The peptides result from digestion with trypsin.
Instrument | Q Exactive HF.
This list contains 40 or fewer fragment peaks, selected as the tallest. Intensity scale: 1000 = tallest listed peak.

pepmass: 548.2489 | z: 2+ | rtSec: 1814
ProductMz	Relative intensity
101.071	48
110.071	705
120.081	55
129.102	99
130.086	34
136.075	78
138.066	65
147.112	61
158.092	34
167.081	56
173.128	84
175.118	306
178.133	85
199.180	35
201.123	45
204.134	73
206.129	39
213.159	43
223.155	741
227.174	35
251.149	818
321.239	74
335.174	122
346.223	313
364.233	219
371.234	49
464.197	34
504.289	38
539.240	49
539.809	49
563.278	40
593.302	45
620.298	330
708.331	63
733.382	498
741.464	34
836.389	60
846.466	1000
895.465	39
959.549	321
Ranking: {"QMQDEFAAR": "90%"}
Mods: none
Chemical formula: C45H70N14O16S
Precursor error: +1.6 ppm
Bonds covered: 4 of 8
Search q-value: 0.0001
Observed mass: 1094.483 Da
Marked peaks: 175.118 y1, 708.331 y6, 836.389 y7, 120.081 F immonium, 539.240 p-H2O^2, 101.071 a1, 593.302 y5, 158.092 y1-NH3
Probably co-isolated: HLIIGVSSDR [z=2] - 251.149 b2, 364.233 b3, 563.278 y5, 620.298 y6, 733.382 y7, 846.466 y8, 959.549 y9